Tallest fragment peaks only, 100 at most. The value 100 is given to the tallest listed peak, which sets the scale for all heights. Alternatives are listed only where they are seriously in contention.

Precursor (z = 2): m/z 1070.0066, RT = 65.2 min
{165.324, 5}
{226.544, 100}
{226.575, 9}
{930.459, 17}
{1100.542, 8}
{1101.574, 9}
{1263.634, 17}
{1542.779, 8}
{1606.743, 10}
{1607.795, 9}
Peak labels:
930.46 y8
1100.54 y10
1263.63 y11
1542.78 y14-CH4SO
Rank 1: ATVM[Oxidation]NPM[Oxidation]VYGLPTEEEIGR
How sure: possible, 60%
Not ruled out: anything else, possible, 40%
Neutral mass: 2137.999 Da

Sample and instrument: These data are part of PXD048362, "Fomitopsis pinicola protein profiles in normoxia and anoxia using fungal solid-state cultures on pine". Species: Fomitopsis pinicola. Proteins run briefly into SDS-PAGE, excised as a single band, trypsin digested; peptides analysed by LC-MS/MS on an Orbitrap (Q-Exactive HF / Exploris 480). The sample was digested using trypsin. Acquisition instrument: Orbitrap Exploris 480.